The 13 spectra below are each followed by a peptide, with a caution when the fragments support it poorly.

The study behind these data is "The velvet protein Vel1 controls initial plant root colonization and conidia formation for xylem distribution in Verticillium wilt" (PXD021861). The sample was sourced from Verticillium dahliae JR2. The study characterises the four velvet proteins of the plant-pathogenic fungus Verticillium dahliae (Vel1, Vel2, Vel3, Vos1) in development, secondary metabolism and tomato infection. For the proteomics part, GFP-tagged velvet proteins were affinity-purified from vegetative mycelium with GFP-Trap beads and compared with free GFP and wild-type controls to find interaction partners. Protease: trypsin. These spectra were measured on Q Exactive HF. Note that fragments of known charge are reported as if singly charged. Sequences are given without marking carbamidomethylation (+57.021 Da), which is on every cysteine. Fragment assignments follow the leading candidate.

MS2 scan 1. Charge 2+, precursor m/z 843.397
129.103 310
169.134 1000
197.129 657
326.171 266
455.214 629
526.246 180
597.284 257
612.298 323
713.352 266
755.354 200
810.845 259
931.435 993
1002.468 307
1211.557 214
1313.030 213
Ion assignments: y9 = 931.435 | y10 +A = 1002.468 | b8 = 755.354 | internal PVE = 326.171 | internal PVEE = 455.214 | internal PVEEAA = 597.284 | internal PAEDAK = 612.298
Peptide matches:
#1 ASPVEEAAPAEDAKTEA	uncertain

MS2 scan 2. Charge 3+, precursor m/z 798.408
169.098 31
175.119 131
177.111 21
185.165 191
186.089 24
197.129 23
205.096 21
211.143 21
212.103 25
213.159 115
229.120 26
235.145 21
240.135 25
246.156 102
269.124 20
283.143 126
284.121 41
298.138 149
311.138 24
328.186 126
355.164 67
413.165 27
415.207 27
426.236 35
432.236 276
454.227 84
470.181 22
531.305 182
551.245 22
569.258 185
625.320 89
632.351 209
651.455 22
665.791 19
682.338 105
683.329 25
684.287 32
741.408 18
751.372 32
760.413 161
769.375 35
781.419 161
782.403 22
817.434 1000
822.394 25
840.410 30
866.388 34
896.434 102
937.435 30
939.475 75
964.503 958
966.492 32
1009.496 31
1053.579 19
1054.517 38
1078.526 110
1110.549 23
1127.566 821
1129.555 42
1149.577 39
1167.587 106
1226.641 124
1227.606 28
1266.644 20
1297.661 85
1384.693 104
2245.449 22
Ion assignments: y1 +R = 175.119 | y2 +A = 246.156 | y3 +W = 432.236 | y4 +V = 531.305 | y5 +T = 632.351 | y6 +Q = 760.413 | y7 +G = 817.434 | y8 +F = 964.503 | y9 +Y = 1127.566 | y10 +V = 1226.641 | y11 +A = 1297.661 | y12 +S = 1384.693 | b2 +VI = 213.159 | b3 +D = 328.186 | b6 +PAE = 625.320 | b7 +G = 682.338 | b8 +V = 781.419 | b9 +D = 896.434 | b12 +LSA = 1167.587 | b13 +V = 1266.644 | y3-NH3 = 415.207 | y9-NH3 = 1110.549 | b11-H2O = 1078.526 | b12-H2O = 1149.577 | a2 = 185.165 | internal PA = 169.098 | internal GQ = 186.089 | internal FG = 205.096 | internal ID = 229.120 | internal YF-CO = 283.143 | internal DPA = 284.121 | internal PAE = 298.138 | internal YF = 311.138 | internal PAEG = 355.164 | internal DPAE = 413.165 | internal PAEGV = 454.227 | internal PAEGVD = 569.258
Peptide matches:
#1 VIDPAEGVDLSAVYFGQTVWAR	secure
Formula: C110H165N27O33; Bond coverage: 18 of 21

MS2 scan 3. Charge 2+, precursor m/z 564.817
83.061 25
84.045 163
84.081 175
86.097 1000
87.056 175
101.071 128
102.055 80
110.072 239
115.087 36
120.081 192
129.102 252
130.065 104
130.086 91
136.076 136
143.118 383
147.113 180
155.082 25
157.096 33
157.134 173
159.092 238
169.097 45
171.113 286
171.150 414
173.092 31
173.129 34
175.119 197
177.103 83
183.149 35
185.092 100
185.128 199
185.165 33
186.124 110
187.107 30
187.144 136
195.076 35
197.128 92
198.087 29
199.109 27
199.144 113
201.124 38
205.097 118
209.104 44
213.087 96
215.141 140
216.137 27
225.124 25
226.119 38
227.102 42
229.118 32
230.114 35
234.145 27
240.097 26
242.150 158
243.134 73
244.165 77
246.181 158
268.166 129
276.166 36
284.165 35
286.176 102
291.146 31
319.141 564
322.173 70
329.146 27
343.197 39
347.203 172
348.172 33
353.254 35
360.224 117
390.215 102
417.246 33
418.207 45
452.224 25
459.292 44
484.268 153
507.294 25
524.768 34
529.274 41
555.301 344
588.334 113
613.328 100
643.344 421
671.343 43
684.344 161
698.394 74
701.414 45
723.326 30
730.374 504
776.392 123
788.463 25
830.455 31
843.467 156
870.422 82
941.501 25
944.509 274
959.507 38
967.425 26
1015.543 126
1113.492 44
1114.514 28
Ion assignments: y1 +R = 175.119 | y3 +IE = 417.246 | y5 +PE = 643.344 | y5 2+ = 322.173 | y6 +S = 730.374 | y7 +L = 843.467 | y8 +T = 944.509 | y9 +A = 1015.543 | b2 +IA = 185.128 | b3 +T = 286.176 | b3-H2O = 268.166 | a2 = 157.134 | imm E-H2O = 84.045 | imm L/I = 86.097 | imm E = 102.055
Peptide matches:
#1 IATLSPEIER	secure
Formula: C49H85N13O17; Bond coverage: 7 of 9

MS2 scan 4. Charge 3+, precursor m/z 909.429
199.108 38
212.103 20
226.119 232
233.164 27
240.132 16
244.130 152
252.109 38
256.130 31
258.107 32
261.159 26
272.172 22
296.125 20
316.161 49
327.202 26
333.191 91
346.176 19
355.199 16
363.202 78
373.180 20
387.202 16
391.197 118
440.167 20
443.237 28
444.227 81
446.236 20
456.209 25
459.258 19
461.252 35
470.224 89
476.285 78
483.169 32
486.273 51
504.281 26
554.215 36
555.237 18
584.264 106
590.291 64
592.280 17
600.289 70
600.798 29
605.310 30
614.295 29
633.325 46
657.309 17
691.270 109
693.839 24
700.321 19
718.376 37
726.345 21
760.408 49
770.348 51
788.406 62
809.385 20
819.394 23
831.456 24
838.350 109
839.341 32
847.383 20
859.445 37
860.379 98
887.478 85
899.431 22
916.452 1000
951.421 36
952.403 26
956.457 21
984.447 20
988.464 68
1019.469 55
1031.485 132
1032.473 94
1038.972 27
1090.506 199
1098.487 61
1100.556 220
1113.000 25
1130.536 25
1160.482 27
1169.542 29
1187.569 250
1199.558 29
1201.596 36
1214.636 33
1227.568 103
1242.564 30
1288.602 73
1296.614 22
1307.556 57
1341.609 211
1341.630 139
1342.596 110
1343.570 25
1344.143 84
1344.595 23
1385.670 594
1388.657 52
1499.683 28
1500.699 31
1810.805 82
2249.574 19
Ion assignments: y2 +WK = 333.191 | y3 +Q = 461.252 | y4 +E = 590.291 | y6 +TQ = 819.394 | y7 +P = 916.452 | y8 +D = 1031.485 | y9 +V = 1130.536 | y10 +G = 1187.569 | y11 +T = 1288.602 | y12 +P = 1385.670 | y13 +N = 1499.683 | b3 +GSV = 244.130 | b4 +F = 391.197 | b5 +L = 504.281 | b7 +FH = 788.406 | b8 +A = 859.445 | b9 +C = 1019.469 | b10 +A = 1090.506 | b11 +H = 1227.568 | b11 2+ = 614.295 | b12 +N = 1341.609 | b14 2+ +PT = 770.348 | b17 +GVD = 1810.805 | y2-NH3 = 316.161 | y3-H2O = 443.237 | y3-NH3 = 444.227 | y7-NH3 = 899.431 | y10-H2O = 1169.542 | b3-H2O = 226.119 | b5-H2O = 486.273 | a4 = 363.202 | a5 = 476.285 | a7 = 760.408 | internal PT = 199.108 | internal NP = 212.103 | internal FL-CO = 233.164 | internal HN = 252.109 | internal PTG = 256.130 | internal QE = 258.107 | internal FL = 261.159 | internal HACA = 440.167 | internal PTQE = 456.209 | internal PTGVD = 470.224 | internal PTQEQ = 584.264 | y13 isotope = 1500.699
Peptide matches:
#1 GSVFLFHACAHNPTGVDPTQEQWK	secure
Formula: C122H176N34O36S; Bond coverage: 18 of 23

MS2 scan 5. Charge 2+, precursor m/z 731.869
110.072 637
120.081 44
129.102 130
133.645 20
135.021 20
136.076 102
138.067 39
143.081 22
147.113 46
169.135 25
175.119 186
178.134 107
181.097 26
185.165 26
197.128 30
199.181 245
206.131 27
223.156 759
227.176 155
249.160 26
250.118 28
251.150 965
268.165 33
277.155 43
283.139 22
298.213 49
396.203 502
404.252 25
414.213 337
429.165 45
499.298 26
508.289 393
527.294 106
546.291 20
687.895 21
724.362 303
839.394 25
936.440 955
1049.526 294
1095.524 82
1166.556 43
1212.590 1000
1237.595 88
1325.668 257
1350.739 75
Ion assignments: y1 +R = 175.119 | y4 +YAV = 508.289 | y6 +TD = 724.362 | y7 +D = 839.394 | y8 +P = 936.440 | y9 +L = 1049.526 | y10 +Y = 1212.590 | y11 +L = 1325.668 | b2 +HL = 251.150 | b3 +Y = 414.213 | b4 +L = 527.294 | b3-H2O = 396.203 | a2 = 223.156 | internal LY-CO = 249.160 | internal LY = 277.155 | internal PDTD = 429.165 | imm H = 110.072 | imm Y = 136.076
Peptide matches:
#1 HLYLPDTDYAVR	secure
Formula: C67H99N17O20; Bond coverage: 8 of 11; Protein: Proteasome subunit beta (BJF96_g6430, A0A2J8FPG5); Protein's organism: Verticillium dahliae

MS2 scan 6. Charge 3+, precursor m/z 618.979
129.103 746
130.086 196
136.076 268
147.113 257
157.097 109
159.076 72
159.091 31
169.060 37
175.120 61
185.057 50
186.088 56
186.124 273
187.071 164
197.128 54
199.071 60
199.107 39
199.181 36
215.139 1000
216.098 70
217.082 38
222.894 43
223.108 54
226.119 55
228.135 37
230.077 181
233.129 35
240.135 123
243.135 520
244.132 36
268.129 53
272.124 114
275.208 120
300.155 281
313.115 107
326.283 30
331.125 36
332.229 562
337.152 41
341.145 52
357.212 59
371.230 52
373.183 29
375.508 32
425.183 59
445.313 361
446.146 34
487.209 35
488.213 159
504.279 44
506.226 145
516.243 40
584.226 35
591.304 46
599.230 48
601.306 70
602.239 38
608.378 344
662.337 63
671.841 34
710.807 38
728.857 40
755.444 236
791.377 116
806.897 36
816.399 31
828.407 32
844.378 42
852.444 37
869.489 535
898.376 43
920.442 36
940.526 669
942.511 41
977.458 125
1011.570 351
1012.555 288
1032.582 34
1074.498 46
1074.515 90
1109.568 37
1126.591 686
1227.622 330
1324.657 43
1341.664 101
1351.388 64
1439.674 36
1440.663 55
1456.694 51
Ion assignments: y1 +K = 147.113 | y2 +K = 275.208 | y3 +G = 332.229 | y4 +L = 445.313 | y5 +Y = 608.378 | y6 +F = 755.444 | y7 +N = 869.489 | y8 +A = 940.526 | y9 +A = 1011.570 | y10 +D = 1126.591 | y13 2+ +DNT = 728.857 | y15 2+ +GV = 806.897 | b2 +IE = 243.135 | b3 +G = 300.155 | y1-H2O = 129.103 | y1-NH3 = 130.086 | y10-NH3 = 1109.568 | y12-NH3 = 1324.657 | y12-H2O 2+ = 662.337 | y13-NH3 = 1439.674 | b9-NH3 = 898.376 | a2 = 215.139 | internal GV = 157.097 | internal EG-CO = 159.076 | internal EG-H2O = 169.060 | internal AN = 186.088 | internal GK = 186.124 | internal EG = 187.071 | internal TD-H2O = 199.071 | internal NT = 216.098 | internal TD = 217.082 | internal DN = 230.077 | internal GVD = 272.124 | internal DNT-H2O = 313.115 | internal DNT = 331.125 | internal NFY = 425.183 | imm Y = 136.076
Peptide matches:
#1 IEGVDNTDAANFYLGKK	secure
Formula: C82H127N21O28; Bond coverage: 13 of 16

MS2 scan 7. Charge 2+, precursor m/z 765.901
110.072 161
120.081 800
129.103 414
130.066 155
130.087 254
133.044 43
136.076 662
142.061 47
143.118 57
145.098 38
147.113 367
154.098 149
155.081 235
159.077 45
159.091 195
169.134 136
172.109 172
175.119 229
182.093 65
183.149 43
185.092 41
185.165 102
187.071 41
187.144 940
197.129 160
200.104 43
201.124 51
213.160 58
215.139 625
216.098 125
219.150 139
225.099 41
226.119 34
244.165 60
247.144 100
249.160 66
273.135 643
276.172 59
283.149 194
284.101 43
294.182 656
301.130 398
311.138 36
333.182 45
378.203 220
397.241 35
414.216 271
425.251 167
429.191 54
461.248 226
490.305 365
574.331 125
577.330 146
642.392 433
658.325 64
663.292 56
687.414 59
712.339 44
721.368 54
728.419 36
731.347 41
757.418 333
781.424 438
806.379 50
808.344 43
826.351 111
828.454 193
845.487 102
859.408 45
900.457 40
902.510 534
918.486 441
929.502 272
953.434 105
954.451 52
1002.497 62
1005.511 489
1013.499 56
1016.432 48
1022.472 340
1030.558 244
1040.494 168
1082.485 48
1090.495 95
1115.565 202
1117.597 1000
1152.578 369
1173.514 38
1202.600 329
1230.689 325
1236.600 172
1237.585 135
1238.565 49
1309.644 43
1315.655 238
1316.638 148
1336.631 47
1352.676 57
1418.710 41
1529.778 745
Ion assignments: y1 +R = 175.119 | y4 +GTQ = 461.248 | y5 +I = 574.331 | y6 +L = 687.414 | y8 +GT = 845.487 | y9 +G = 902.510 | y10 +Q = 1030.558 | y11 +S = 1117.597 | y12 +L = 1230.689 | b2 +NW = 301.130 | b3 +L = 414.216 | y8-NH3 = 828.454 | b2-NH3 = 284.101 | a2 = 273.135 | internal GGT = 216.098 | imm W = 159.091
Peptide matches:
#1 NWLSQGGTLIGTQR	secure
Formula: C66H107N21O21; Bond coverage: 9 of 13; Protein: ATP-dependent 6-phosphofructokinase (BJF96_g7859, A0A2J8BVE9); Protein's organism: Verticillium dahliae

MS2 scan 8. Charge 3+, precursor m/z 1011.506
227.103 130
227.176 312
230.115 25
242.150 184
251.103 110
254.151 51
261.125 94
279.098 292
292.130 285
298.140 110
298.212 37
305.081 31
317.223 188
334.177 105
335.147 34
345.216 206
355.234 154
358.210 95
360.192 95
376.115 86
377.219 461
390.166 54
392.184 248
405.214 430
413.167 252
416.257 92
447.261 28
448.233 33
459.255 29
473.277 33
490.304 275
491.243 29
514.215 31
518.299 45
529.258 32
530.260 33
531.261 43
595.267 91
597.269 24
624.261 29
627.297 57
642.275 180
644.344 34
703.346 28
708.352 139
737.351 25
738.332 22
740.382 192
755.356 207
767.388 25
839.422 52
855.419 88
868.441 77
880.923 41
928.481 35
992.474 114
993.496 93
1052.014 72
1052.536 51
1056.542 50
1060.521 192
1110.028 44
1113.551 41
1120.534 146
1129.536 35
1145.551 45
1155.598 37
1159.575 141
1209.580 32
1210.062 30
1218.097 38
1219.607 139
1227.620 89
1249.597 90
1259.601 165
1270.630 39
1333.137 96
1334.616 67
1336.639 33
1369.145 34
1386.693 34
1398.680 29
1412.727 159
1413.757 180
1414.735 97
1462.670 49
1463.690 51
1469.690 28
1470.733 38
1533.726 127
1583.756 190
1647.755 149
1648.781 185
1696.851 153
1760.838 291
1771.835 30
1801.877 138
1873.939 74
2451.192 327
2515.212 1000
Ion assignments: y2 +CR = 335.147 | y3 +L = 448.233 | y4 +M(ox) = 595.267 | y4 2+ = 298.140 | y5 +L = 708.352 | y6 +F = 855.419 | y7 +H = 992.474 | y8 +Q = 1120.534 | y9 +V = 1219.607 | y10 +D = 1334.616 | y11 +Q = 1462.670 | y12 +A = 1533.726 | y13 +N = 1647.755 | y14 +I = 1760.838 | y14 2+ = 880.923 | y15 +I = 1873.939 | y17 2+ +TQ = 1052.014 | y20 2+ +EAD = 1209.580 | y21 +P = 2515.212 | b2 +IL = 227.176 | b3 +A = 298.212 | b4 +G = 355.234 | b5 +Y = 518.299 | b11 = 1159.575 | y8-CH4SO = 1056.542 | y10-CH4SO = 1270.630 | y14-CH4SO = 1696.851 | y15-H2O 2+ = 928.481 | y21-CH4SO = 2451.192 | y21-NH3 2+ = 1249.597 | a5 = 490.304 | internal LAG = 242.150 | internal AGY = 292.130 | internal YPE = 390.166 | internal LAGY = 405.214 | internal PEAD = 413.167 | internal PEADT = 514.215 | internal PEADTQ = 642.275
Peptide matches:
#1 ILAGYPEADTQIINAQDVQHFLM(ox)LCR	secure
Formula: C133H210N36O41S2; Bond coverage: 20 of 25

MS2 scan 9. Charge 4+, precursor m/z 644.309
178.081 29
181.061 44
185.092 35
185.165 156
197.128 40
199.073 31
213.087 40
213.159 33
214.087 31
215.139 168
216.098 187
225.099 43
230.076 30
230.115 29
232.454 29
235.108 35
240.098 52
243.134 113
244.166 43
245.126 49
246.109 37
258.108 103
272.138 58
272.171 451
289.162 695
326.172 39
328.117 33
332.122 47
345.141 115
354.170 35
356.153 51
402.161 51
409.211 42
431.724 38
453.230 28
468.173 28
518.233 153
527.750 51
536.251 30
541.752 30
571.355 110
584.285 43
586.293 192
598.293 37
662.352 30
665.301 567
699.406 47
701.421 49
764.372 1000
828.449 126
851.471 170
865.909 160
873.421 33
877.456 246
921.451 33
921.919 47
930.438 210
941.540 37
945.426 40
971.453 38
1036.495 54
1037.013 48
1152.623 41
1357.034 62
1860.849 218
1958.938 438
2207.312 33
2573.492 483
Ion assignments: y2 +NR = 289.162 | y4 +ND = 518.233 | y5 +F = 665.301 | y6 +V = 764.372 | y7 +I = 877.456 | y14 2+ = 865.909 | y15 2+ +E = 930.438 | y16 +V = 1958.938 | b3 +TGS = 246.109 | y2-NH3 = 272.138 | y15-NH3 2+ = 921.919 | y16-NH3 2+ = 971.453 | b4-H2O = 356.153 | internal IV-CO = 185.165 | internal IV = 213.159 | internal EI-CO = 215.139 | internal SQ = 216.098 | internal ND = 230.076 | internal QE-CO = 230.115 | internal QE-H2O = 240.098 | internal EI = 243.134 | internal QE = 258.108 | internal SQE = 345.141 | internal GSQE = 402.161
Peptide matches:
#1 TGSQEIVESSEREQHIVFNDNR	probable
Formula: C106H168N34O41; Bond coverage: 9 of 21; Protein: NIMA-interacting protein TinC (BJF96_g4267, A0A2J8D4H3); Protein's organism: Verticillium dahliae

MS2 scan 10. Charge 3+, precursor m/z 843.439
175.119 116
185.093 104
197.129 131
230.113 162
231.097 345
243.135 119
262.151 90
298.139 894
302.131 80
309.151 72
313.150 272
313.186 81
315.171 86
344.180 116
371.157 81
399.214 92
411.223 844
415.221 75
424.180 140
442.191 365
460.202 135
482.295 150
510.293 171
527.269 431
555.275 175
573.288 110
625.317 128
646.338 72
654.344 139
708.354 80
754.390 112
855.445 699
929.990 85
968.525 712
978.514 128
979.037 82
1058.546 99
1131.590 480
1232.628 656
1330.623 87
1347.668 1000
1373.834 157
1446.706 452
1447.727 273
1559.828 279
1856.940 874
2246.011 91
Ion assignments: y1 +R = 175.119 | y2 +S = 262.151 | y3 +H = 399.214 | y5 +GA = 527.269 | y7 +NL = 754.390 | y8 +T = 855.445 | y9 +I = 968.525 | y10 +Y = 1131.590 | y11 +T = 1232.628 | y12 +D = 1347.668 | y14 +LV = 1559.828 | y17 +PAE = 1856.940 | y18 2+ +V = 978.514 | b3 +SAA = 230.113 | b5 +TE = 460.202 | b6 +L = 573.288 | y12-NH3 = 1330.623 | b4-H2O = 313.150 | b5-H2O = 442.191 | b6-H2O = 555.275 | b7-H2O = 654.344 | internal VP = 197.129 | internal TE = 231.097 | internal EL = 243.135 | internal PAE = 298.139 | internal TEL = 344.180 | internal PAEL = 411.223 | internal ATEL = 415.221 | internal PAELV = 510.293 | internal PAELVD = 625.317
Peptide matches:
#1 SAATELVPAELVDTYITNLGAHSR	secure
Formula: C110H178N30O38; Bond coverage: 15 of 23; Protein: Translation initiation factor eIF2B subunit beta (BJF96_g2646, A0A2J8CBJ9); Protein's organism: Verticillium dahliae

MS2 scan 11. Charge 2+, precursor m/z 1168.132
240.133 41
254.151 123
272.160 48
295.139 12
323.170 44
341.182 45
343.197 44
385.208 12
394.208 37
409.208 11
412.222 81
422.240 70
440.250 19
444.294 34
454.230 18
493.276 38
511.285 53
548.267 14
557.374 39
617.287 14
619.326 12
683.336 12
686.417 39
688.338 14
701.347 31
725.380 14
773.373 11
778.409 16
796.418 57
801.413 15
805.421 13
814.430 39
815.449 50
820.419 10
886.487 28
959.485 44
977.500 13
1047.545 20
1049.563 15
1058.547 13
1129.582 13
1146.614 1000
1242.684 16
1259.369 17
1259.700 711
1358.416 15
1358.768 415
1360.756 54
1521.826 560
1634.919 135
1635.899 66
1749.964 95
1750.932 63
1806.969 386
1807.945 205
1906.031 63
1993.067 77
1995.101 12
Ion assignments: y4 = 444.294 | y5 +L = 557.374 | y6 +E = 686.417 | y9 +YAE = 1049.563 | y10 +P = 1146.614 | y11 +L = 1259.700 | y12 +V = 1358.768 | y13 +Y = 1521.826 | y14 +L = 1634.919 | y16 +GD = 1806.969 | y17 +V = 1906.031 | y18 +S = 1993.067 | b3 +ATV = 272.160 | b4 +A = 343.197 | b8 = 701.347 | b9 +L = 814.430 | b10 +Y = 977.500 | y10-NH3 = 1129.582 | y11-NH3 = 1242.684 | b3-H2O = 254.151 | b5-H2O = 412.222 | b6-H2O = 511.285 | b8-H2O = 683.336 | b9-H2O = 796.418 | b10-H2O = 959.485 | b11-H2O = 1058.547 | internal VGDL = 385.208
Peptide matches:
#1 ATVASVGDLYVLPYAEELGLRV	secure
Formula: C107H171N25O33; Bond coverage: 13 of 21; Protein: Cytochrome b-c1 complex subunit 2, mitochondrial (BJF96_g4910, A0A2J8D2Q4); Protein's organism: Verticillium dahliae

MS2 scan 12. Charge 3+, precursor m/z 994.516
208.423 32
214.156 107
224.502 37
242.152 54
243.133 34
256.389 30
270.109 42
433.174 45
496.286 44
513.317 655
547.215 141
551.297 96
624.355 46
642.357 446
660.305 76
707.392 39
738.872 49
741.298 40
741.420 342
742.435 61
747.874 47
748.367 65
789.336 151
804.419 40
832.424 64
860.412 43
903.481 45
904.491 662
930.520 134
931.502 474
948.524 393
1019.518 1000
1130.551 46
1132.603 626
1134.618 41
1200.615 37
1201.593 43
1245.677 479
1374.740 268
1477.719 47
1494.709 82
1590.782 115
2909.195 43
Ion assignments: y5 = 513.317 | y6 +E = 642.357 | y7 +V = 741.420 | y8 +Y = 904.491 | y9 +D = 1019.518 | y10 +L = 1132.603 | y11 +L = 1245.677 | y12 +E = 1374.740 | b2 +QL = 242.152 | b10 = 948.524 | b15 = 1494.709 | b15 2+ = 747.874 | b16 2+ +L = 804.419 | y5-NH3 = 496.286 | y6-H2O = 624.355 | b9-NH3 = 832.424 | b10-H2O = 930.520 | b10-NH3 = 931.502 | b13-NH3 = 1200.615 | b15-NH3 = 1477.719 | b15-H2O 2+ = 738.872 | b16-NH3 = 1590.782 | b17-NH3 2+ = 860.412 | a2 = 214.156 | internal LE = 243.133 | internal PGD = 270.109 | internal PGDY = 433.174 | internal PGDYN = 547.215
Peptide matches:
#1 QLGVGSIHGVPGDYNLELLDYVEPAGLR	probable
Formula: C134H209N35O42; Bond coverage: 11 of 27

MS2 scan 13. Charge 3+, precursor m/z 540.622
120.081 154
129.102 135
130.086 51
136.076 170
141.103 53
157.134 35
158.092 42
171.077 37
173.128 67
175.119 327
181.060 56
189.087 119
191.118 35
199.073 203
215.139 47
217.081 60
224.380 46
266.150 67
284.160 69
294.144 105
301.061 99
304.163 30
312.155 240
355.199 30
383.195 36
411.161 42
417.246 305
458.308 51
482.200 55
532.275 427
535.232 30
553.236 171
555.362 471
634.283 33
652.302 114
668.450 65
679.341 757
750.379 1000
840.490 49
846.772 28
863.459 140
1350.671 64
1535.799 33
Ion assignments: y1 +R = 175.119 | y4 +AVL = 458.308 | y5 +P = 555.362 | y6 +L = 668.450 | y8 +GD = 840.490 | b4 = 411.161 | b5 +A = 482.200 | b6 +A = 553.236 | b7 +V = 652.302 | y1-NH3 = 158.092 | b6-H2O = 535.232 | b7-H2O = 634.283 | internal GDLP = 383.195
Peptide matches:
#1 DGHTAAVQGDLPAVLR	secure
Formula: C69H114N22O23; Bond coverage: 9 of 15